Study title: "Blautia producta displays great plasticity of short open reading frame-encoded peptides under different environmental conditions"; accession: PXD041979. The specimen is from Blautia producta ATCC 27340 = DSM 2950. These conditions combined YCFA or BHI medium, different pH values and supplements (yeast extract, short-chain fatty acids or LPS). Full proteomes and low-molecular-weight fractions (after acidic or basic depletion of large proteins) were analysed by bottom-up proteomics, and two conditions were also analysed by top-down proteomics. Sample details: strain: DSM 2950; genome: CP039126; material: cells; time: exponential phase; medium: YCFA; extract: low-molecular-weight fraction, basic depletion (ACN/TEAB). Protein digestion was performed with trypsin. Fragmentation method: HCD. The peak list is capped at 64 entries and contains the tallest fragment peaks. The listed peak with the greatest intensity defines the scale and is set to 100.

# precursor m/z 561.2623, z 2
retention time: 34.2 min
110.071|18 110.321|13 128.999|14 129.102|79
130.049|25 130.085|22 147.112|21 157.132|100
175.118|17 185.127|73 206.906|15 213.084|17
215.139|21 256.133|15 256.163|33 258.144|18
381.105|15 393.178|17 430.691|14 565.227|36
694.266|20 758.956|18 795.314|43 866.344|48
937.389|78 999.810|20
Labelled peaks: 147.112 y1, 393.178 y3, 565.227 y5, 694.266 y6, 795.314 y7, 866.344 y8, 937.389 y9, 185.127 b2, 256.163 b3, 129.102 y1-H2O, 130.085 y1-NH3, 157.132 a2
Sequence: ALAATEGDMDK
Estimated confidence: firm, 99%
Intensity explained: 70% | Cleavages seen: 7 of 10 | Protein: Elongation factor Ts (tsf, A0ABX6J8I0) | Residues: 25-35 | Organism: Blautia producta